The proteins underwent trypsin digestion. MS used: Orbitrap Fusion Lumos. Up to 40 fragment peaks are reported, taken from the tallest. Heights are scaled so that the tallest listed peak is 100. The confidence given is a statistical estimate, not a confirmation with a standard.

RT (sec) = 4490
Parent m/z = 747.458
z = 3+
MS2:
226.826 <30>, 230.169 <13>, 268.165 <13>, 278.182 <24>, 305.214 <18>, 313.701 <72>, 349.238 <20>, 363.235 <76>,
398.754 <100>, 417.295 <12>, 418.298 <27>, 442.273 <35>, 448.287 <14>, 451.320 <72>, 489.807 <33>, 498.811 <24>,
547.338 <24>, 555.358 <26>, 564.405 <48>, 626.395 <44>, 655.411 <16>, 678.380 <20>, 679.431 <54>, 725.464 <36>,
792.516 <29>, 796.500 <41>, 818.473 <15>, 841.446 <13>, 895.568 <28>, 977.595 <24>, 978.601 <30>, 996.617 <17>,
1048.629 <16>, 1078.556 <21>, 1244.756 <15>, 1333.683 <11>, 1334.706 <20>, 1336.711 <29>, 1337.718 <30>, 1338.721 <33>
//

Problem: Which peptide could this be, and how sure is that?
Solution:
#1 (+304.21)-HLAVAVTPVAGQLDLK(+304.21), secure, 99%

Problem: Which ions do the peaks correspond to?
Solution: 268.165 internal-PVA | 278.182 b2++ | 305.214 intact tag | 313.701 b3++ | 363.235 b4++ | 398.754 b5++ | 442.273 b1+ | 448.287 b6++ | 451.320 y1+ | 489.807 b7-H2O++ | 498.811 b7++ | 547.338 b8++ | 555.358 b2+ | 564.405 y2+ | 626.395 b3+ | 679.431 y3+ | 725.464 b4+ | 792.516 y4+ | 796.500 b5+ | 895.568 b6+ | 977.595 y6+ | 978.601 b7-H2O+ | 996.617 b7+ | 1048.629 y7+ | 1244.756 y9+

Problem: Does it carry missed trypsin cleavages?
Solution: Count: 0.

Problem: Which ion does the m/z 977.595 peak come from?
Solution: Peak m/z 977.595 -> y6+: the last 6 residues (GQLDLK), charge 1+.

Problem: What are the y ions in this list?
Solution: y1, y2, y3, y4, y6, y7 and y9.